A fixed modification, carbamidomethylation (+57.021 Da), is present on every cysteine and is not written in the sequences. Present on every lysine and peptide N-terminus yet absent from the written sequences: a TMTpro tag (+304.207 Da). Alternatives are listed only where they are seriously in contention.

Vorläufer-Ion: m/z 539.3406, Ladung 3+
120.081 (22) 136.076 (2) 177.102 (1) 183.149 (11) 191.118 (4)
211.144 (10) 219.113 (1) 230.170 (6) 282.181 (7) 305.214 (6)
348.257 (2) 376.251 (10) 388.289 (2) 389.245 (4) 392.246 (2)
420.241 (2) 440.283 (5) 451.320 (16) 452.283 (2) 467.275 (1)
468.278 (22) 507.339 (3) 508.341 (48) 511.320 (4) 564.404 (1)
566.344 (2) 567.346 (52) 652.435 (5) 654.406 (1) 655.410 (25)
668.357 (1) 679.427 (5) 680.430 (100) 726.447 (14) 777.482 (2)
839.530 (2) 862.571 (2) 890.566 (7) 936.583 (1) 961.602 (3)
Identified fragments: 451.32 -> y1; 508.34 -> y2; 655.41 -> y3; 726.45 -> y4; 839.53 -> y5; 936.58 -> y6; 468.28 -> b1; 567.35 -> b2; 680.43 -> b3; 777.48 -> b4; 890.57 -> b5; 961.60 -> b6; 440.28 -> a1; 652.44 -> a3; 862.57 -> a5; 183.15 -> internal LP-CO; 191.12 -> internal AF-CO; 211.14 -> internal LP; 219.11 -> internal AF; 282.18 -> internal PLA; 120.08 -> imm. F; 136.08 -> imm. Y; 305.21 -> tag ion
Likeliest peptide: YVLPLAFGK
Est. probability: 99%
Elemental formula: C67[13C]14H128N12[15N]4O17 | Precursor error: +0.3 ppm | Matched intensity: 88% | Bond coverage: 8 of 8 | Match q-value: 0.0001 | Neutral mass: 1615.000 Da | Order not fixed by the main ion series: none

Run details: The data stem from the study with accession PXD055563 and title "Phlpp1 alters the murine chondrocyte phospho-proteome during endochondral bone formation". The sample was obtained from Mus musculus. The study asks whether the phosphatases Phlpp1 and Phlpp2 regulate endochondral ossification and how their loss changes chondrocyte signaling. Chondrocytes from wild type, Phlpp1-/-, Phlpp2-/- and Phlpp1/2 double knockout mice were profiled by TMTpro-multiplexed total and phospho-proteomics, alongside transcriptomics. Recorded for this sample: material: chondrocytes; extract: total protein (unenriched); fraction: 04. The proteins had been digested by trypsin. Instrument of acquisition: Orbitrap Fusion Lumos.